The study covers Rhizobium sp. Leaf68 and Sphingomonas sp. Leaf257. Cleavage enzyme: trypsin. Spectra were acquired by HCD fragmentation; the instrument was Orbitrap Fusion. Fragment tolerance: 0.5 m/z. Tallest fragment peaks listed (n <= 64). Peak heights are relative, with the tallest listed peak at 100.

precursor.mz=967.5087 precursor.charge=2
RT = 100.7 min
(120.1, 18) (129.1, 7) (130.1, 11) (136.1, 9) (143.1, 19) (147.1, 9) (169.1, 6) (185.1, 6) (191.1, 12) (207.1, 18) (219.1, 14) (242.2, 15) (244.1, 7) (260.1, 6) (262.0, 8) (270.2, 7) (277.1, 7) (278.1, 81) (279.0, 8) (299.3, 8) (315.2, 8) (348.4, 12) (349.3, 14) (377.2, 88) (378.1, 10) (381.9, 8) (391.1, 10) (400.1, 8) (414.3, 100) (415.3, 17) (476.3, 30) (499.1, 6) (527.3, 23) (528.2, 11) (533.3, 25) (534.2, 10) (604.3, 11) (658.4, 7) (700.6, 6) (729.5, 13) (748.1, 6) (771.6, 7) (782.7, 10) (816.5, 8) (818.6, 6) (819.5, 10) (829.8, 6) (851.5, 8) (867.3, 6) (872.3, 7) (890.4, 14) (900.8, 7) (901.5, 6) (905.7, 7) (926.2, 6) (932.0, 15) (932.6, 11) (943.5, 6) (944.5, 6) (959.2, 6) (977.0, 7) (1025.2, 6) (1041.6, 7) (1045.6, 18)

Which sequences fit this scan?
[+43.0058]-YAVVGAGDITQSAMLPGIK 90%

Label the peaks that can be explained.
y(1)-H2O+ = 129.1; y(1)-NH3+ = 130.1; immonium Y = 136.1; y(1)+ = 147.1; b(1)+ = 207.1; y(2)-H2O+ = 242.2; b(2)+ = 278.1; y(3)-H2O+ = 299.3; a(3)+ = 349.3; b(3)+ = 377.2; b(3)+ M+1 = 378.1; y(4)+ = 414.3; y(4)+ M+1 = 415.3; b(4)+ = 476.3; y(5)+ = 527.3; y(5)+ M+1 = 528.2; b(5)+ = 533.3; b(5)+ M+1 = 534.2; b(6)+ = 604.3; y(6)+ = 658.4; y(7)+ = 729.5; y(8)+ = 816.5; y(10)+ = 1045.6

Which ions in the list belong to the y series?
y1, y4, y5, y6, y7, y8 and y10.

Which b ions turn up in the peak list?
b1, b2, b3, b4, b5 and b6.